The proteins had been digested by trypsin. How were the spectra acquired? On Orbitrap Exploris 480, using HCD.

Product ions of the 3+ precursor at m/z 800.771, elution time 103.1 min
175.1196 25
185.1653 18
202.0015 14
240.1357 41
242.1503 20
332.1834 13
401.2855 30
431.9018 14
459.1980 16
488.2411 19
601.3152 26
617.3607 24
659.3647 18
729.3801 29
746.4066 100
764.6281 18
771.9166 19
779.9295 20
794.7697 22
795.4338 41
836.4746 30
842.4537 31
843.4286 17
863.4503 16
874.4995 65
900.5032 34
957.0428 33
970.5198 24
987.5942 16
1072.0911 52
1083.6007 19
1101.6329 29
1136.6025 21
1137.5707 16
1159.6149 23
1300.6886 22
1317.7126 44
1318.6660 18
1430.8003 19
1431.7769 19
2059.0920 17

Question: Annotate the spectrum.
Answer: 175.1196 y1; 401.2855 y3; 617.3607 y5; 746.4066 y6; 874.4995 y7; 987.5942 y8; 1101.6329 y9; 1317.7126 y11; 659.3647 y11^2; 1430.8003 y12; 779.9295 y13^2; 836.4746 y14^2; 900.5032 y15^2; 957.0428 y16^2; 1072.0911 y18^2; 1136.6025 y19^2; 488.2411 b4; 601.3152 b5; 729.3801 b6; 842.4537 b7; 970.5198 b8; 1083.6007 b9; 1300.6886 y11-NH3; 240.1357 b2-H2O; 794.7697 p-H2O^3; 242.1503 int. LQ

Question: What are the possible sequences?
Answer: {"KETELQLQLTDNLKETDLLR": 0.99}

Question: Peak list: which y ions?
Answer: y1, y3, y5, y6, y7, y8, y9, y11, y12, y13, y14, y15, y16, y18 and y19.

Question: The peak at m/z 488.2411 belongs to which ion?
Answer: m/z 488.2411 is due to b4, that is, the first 4 residues (KETE), charge 1+.